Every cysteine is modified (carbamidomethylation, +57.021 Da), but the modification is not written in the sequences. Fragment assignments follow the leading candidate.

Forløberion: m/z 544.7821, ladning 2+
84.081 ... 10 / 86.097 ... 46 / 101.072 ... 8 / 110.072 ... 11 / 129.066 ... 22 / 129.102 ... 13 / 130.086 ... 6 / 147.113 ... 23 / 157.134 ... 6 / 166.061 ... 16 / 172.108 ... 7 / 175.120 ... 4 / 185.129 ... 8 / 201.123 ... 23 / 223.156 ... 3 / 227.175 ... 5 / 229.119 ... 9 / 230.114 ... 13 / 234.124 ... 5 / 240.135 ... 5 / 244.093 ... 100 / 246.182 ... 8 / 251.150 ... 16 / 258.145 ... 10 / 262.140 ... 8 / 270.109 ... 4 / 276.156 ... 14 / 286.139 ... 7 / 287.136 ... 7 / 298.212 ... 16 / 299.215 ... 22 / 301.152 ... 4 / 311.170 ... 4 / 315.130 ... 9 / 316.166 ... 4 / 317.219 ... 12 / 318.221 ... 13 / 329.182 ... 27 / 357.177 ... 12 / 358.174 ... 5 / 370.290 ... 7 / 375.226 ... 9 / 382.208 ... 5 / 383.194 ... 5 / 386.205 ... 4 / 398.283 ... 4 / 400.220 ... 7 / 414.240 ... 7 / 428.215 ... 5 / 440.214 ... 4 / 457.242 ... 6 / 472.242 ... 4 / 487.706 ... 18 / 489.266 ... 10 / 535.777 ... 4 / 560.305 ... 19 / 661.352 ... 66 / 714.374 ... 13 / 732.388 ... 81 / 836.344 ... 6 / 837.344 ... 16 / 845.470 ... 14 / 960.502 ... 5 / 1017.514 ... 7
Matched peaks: y1+ = 147.113, y2+ = 276.156, y3+ = 375.226, y4+ = 489.266, y5+ = 560.305, y6+ = 661.352, y7+ = 732.388, y8+ = 845.470, y9+ = 960.502, y10+ = 1017.514, b2+ = 129.066, b3+ = 244.093, b4+ = 357.177, b5+ = 428.215, y1-H2O+ = 129.102, y1-NH3+ = 130.086, y2-H2O+ = 258.145, y4-NH3+ = 472.242, y7-H2O+ = 714.374, a2+ = 101.072, a4+ = 329.182, a5+ = 400.220, parent-H2O++ = 535.777, int(LA-CO) = 157.134, int(LA) = 185.129, int(DL-CO) = 201.123, int(DL) = 229.119, int(GDL) = 286.139, int(TAN) = 287.136, int(ATAN) = 358.174, int(TANV) = 386.205, imm K-NH3 = 84.081, imm L/I = 86.097
ID: AGDLATANVEK
Assignment confidence: almost certain, 99%
Other candidates: none
Molecular formula: C45H77N13O18
Intensity explained: 69%
Bond coverage: 10 of 10
Source protein: Uptake hydrogenase large subunit (EHO51_17480, A0A3G8MAN2)
Observed mass: 1087.550 Da

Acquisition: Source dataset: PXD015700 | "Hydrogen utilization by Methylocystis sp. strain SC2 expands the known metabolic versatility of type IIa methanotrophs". Source organism: Methylocystis hydrogenophila. Conditions of this sample: strain: SC2; material: cells. The protease here was trypsin. The instrument in this experiment was Q Exactive.